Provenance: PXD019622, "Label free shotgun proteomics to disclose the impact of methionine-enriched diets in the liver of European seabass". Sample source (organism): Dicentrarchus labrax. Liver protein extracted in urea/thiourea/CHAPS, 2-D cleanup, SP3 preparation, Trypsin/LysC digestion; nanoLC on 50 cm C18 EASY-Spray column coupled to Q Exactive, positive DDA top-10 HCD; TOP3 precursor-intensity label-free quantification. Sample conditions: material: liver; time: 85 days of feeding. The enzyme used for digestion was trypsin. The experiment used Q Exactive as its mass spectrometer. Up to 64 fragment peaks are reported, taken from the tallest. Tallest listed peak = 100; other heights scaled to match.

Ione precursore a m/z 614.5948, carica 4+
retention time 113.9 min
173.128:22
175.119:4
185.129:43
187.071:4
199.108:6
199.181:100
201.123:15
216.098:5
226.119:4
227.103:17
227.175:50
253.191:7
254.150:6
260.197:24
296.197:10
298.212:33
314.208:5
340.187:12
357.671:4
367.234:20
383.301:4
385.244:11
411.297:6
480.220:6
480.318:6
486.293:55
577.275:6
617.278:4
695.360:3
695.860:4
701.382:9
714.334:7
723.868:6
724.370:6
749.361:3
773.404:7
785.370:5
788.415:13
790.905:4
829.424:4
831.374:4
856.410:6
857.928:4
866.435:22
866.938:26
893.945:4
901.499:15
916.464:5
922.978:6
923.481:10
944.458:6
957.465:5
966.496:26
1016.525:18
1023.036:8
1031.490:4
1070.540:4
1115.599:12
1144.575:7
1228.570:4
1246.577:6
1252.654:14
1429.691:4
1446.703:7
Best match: LLALLSLGEVGHHVDLSSQPELK
Estimated probability: 99%
Modifications: none | Formula: C110H183N29O34 | Error: +0.8 ppm | Explained intensity: 81% | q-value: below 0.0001 | Protein: TATA-binding protein interacting (TIP20) domain-containing protein (cand1, A0A8C4HJM0) | Position in protein: 895-917 | Species: Dicentrarchus labrax | Neutral mass: 2454.350 Da | Order not fixed by the main ion series: G8-E9, S18-Q19, P20-E21, L22-K23
Peak labels:
y2 +LK: 260.197
y4 +PE: 486.293
y6 +SQ: 701.382
y7 +S: 788.415
y8 +L: 901.499
y9 +D: 1016.525
y10 +V: 1115.599
y11 +H: 1252.654
y12++ +H: 695.360
y13++ +G: 723.868
y14++ +V: 773.404
y16++ +GE: 866.435
y17++ +L: 922.978
y18++ +S: 966.496
y19++ +L: 1023.036
b2 +LL: 227.175
b3 +A: 298.212
b4 +L: 411.297
y16-NH3++: 857.928
a2: 199.181
a4: 383.301
int LS-CO: 173.128
int LA: 185.129
int GE: 187.071
int PE-CO: 199.108
int LS: 201.123
int SQ: 216.098
int QP: 226.119
int PE: 227.103
int LLS-H2O: 296.197
int LLS: 314.208
int PEL: 340.187
int ALLS: 385.244
y12++ iso1: 695.860
y13++ iso1: 724.370
y16++ iso1: 866.938
y17++ iso1: 923.481